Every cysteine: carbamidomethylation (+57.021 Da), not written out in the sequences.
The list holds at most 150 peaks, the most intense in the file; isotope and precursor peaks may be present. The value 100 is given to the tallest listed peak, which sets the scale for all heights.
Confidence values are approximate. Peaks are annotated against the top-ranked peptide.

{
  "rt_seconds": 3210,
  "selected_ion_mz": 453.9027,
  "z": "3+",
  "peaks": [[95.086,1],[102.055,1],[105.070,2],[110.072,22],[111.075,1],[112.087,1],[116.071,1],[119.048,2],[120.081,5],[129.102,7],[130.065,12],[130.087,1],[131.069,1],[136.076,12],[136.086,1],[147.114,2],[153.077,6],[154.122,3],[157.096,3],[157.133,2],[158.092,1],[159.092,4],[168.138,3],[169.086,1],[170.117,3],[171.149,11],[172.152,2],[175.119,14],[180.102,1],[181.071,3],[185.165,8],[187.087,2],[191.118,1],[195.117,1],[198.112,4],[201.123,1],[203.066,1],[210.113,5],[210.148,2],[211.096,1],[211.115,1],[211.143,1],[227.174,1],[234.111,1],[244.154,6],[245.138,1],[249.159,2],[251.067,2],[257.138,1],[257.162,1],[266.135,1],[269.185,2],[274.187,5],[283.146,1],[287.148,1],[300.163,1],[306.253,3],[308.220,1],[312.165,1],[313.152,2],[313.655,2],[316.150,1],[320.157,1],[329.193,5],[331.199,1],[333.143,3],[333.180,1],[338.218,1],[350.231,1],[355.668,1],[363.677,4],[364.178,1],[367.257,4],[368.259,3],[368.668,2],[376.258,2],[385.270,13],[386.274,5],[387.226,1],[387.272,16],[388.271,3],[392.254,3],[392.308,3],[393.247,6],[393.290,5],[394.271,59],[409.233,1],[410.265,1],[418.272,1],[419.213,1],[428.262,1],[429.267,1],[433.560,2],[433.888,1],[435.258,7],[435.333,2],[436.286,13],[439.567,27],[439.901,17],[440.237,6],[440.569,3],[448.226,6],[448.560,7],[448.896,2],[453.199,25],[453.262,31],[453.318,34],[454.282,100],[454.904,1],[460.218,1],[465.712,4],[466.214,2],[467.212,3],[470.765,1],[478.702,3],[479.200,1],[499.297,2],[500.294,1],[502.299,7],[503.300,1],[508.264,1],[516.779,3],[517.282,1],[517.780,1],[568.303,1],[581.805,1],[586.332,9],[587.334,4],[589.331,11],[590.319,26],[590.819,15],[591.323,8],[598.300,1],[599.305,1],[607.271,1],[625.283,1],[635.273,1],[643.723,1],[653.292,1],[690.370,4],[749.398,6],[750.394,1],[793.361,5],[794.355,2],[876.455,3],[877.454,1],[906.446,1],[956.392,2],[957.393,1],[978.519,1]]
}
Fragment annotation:
110.072: immonium H
111.075: immonium H 13C
112.087: immonium R-17
120.081: immonium F
153.077: a1
158.092: y1-17
159.092: immonium W
175.119: y1
181.071: b1
234.111: b3-17^2
257.162: y2-17
274.187: y2
316.150: int(SDL)
387.272: y3
388.271: y3 13C
448.226: parent-17^3
448.560: parent-17^3 13C
448.896: parent-17^3 13C2
467.212: b3-17
478.702: b7-17^2
479.200: b7-17^2 13C
502.299: y4
503.300: y4 13C
508.264: y8-17^2
516.779: y8^2
517.282: y8^2 13C
517.780: y8^2 13C2
581.805: y9-17^2
589.331: y5
590.319: y9^2
590.819: y9^2 13C
591.323: y9^2 13C2
653.292: b4-17
690.370: y6
876.455: y7
877.454: y7 13C
956.392: b7-17
957.393: b7-17 13C
Suggested sequence: [+43.0058]-HFRWTSDLVR
Confidence in the match: almost certain, 99%
Chemical formula: C61H90N20O16
Monoisotopic mass: 1358.6844 Da
Intensity explained: 25%
Bonds covered: 9 of 9
Protein match: Zinc finger protein 202 (ZNF202, O95125)
Location: 489-498
Neutral mass: 1358.686 Da

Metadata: Species sampled: Homo sapiens. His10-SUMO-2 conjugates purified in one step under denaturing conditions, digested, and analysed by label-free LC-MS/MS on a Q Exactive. For digestion, trypsin was used. Fragmentation type: HCD.